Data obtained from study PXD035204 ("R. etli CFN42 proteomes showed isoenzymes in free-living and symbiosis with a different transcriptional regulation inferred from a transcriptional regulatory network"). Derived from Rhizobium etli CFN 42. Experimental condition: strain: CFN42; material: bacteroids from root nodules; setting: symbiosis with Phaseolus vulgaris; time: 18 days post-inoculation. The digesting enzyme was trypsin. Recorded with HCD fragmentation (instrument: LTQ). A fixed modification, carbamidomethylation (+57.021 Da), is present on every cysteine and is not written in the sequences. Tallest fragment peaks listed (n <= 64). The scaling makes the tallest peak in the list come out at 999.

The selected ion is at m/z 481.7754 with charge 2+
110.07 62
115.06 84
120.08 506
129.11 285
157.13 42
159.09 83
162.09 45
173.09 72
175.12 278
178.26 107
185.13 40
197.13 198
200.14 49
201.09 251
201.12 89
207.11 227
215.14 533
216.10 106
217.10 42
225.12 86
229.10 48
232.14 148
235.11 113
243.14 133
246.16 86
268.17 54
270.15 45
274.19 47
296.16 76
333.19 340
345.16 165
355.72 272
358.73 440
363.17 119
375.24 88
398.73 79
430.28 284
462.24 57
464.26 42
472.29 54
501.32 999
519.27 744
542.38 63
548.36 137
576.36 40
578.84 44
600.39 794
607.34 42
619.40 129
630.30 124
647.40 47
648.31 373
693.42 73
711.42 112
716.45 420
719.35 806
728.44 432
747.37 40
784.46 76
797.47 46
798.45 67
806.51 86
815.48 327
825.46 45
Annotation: 175.12 y1 +R, 246.16 y2 +A, 430.28 y4 +AL, 501.32 y5 +A, 600.39 y6 +V, 728.44 y7 +Q, 815.48 y8 +S, 235.11 b2 +FS, 363.17 b3 +Q, 462.24 b4 +V, 711.42 y7-17, 797.47 y8-18, 798.45 y8-17, 217.10 b2-18, 345.16 b3-18, 207.11 a2, 120.08 imm F
Putative peptide: FSQVAALAR 0.99
Modifications: none; Molecular formula: C43H71N13O12; Error: +1.8 ppm; Share of listed intensity explained: 39%; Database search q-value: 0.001; From protein: Probable glycerophosphoryl diester phosphodiesterase protein (RHE_PB00135, Q2K260); Observed mass: 961.536 Da
Likely co-fragmented peptide: ELAEWTGR/2 at m/z 481.24, with 232.14 y2, 243.14 b2, 333.19 y3, 519.27 y4, 648.31 y5, 719.35 y6